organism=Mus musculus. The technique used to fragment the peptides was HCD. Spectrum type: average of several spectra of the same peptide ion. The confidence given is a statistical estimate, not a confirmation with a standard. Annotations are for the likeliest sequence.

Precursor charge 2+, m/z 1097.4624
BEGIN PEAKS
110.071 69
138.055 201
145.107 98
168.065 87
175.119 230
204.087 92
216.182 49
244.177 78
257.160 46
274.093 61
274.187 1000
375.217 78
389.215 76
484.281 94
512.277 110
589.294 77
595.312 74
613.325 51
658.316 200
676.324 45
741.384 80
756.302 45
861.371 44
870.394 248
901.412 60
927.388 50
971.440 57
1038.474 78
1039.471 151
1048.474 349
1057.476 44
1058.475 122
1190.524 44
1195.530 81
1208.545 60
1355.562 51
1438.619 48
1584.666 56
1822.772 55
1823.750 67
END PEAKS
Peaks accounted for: 274.187 -> y2 | 1048.474 -> parent-H3PO4^2+ | 870.394 -> y8-H3PO4 | 175.119 -> y1 | 658.316 -> y6-H3PO4 | 1058.475 -> y10-H3PO4 | 512.277 -> b3 | 145.107 -> intact tag | 484.281 -> a3 | 1195.530 -> y11-H3PO4 | 741.384 -> b5 | 1038.474 -> b7 | 244.177 -> b1 | 375.217 -> b2 | 589.294 -> y5 | 389.215 -> y3 | 595.312 -> b4-H2O | 110.071 -> imm. H | 1823.750 -> b15-H3PO4 13C | 1208.545 -> b9-H2O | 901.412 -> b6 | 971.440 -> y9-H3PO4 | 1584.666 -> y14-H3PO4 | 1822.772 -> b15-H3PO4 | 1355.562 -> y12-H3PO4 | 613.325 -> b4 | 216.182 -> a1 | 1438.619 -> b11 | 257.160 -> y2-NH3 | 861.371 -> y15-H3PO4^2+
ID: [+144.1021]-VMHTQC[+57.0215]HSTPDS[+79.9663]AEDVR, secure